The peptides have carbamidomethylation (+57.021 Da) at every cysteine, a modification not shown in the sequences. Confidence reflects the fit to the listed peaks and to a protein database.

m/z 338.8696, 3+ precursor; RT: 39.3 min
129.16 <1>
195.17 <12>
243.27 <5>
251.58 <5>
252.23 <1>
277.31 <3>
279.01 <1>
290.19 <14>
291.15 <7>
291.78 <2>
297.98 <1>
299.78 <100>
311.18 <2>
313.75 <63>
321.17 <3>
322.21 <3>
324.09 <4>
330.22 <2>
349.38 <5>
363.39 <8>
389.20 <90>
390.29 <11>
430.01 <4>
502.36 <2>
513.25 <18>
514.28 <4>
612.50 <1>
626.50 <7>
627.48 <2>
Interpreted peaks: y3 389.20 | y3++ 195.17 | y4 502.36 | y4++ 251.58 | y7++ 430.01 | b4 513.25 | b5 626.50 | b5++ 313.75 | y5-H2O++ 299.78 | y3 M+1 390.29 | b4 M+1 514.28 | b5 M+1 627.48
Interpretation: RIENLIEK
Estimated probability: 0.85
Modified residues: none
Precursor error: +0.0 ppm
Explained intensity: 83%
Observed mass: 1013.587 Da

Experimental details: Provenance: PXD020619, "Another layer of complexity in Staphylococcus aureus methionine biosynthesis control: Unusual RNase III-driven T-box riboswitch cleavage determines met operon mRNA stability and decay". Source species: Staphylococcus aureus subsp. aureus str. Newman. Recorded for this sample: strain: Newman; material: cells; medium: chemically defined medium without methionine; treatment: methionine addition after methionine deprivation; dose: 10 mM methionine; time: 60 min after methionine addition; method: Orbitrap Elite, label-free. Peptides were produced with trypsin as the protease. Dissociation method: CID. Fragments were measured at unit resolution, so match them within 0.5 m/z.